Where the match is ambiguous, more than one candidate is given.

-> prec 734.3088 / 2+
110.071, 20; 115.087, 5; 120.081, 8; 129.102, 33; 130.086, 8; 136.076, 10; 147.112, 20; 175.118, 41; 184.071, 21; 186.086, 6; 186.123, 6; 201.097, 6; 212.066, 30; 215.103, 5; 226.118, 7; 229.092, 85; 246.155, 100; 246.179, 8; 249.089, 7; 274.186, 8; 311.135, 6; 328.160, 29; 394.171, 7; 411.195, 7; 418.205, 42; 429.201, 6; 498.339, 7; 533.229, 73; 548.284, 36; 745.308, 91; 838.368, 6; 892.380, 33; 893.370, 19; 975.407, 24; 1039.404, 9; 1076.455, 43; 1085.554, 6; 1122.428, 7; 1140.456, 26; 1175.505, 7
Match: NNVTM[Oxidation]FPDN[Deamidated]GDAR (prob. 0.99)
PTMs: oxidation on M5 and deamidation on N9
Monoisotopic mass: 1466.6096 Da
Precursor error: -4.5 ppm
Bonds covered: 9 of 12
From protein: TOM70 (MEDL_47687, A0A8S3U2T2)
Residues: 268-280
Taxon: Mytilus edulis
Annotated peaks:
110.071, 20 unknown; 115.087, 5 unknown; 120.081, 8 F immonium; 129.102, 33 unknown; 130.086, 8 unknown; 136.076, 10 unknown; 147.112, 20 unknown; 175.118, 41 y1; 184.071, 21 unknown; 186.086, 6 unknown; 186.123, 6 unknown; 201.097, 6 a2; 212.066, 30 b2-NH3; 215.103, 5 unknown; 226.118, 7 unknown; 229.092, 85 b2; 246.155, 100 y2; 246.179, 8 unknown; 249.089, 7 internal-TM[Oxidation]; 274.186, 8 unknown; 311.135, 6 b3-NH3; 328.160, 29 b3; 394.171, 7 unknown; 411.195, 7 b4-H2O; 418.205, 42 y4; 429.201, 6 unknown; 498.339, 7 unknown; 533.229, 73 y5; 548.284, 36 unknown; 745.308, 91 y7; 838.368, 6 unknown; 892.380, 33 y8; 893.370, 19 unknown; 975.407, 24 y9-CH4SO; 1039.404, 9 y9; 1076.455, 43 y10-CH4SO; 1085.554, 6 unknown; 1122.428, 7 unknown; 1140.456, 26 y10; 1175.505, 7 unknown

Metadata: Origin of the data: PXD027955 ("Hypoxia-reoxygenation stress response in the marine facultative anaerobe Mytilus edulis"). The sample derives from Mytilus edulis. Sample conditions: material: digestive gland mitochondria; extract: phosphoprotein enrichment; treatment: hypoxia-reoxygenation (10 min anoxia, 15 min reoxygenation). The peptides come from proteins digested with trypsin. The peptides were measured on Q Exactive.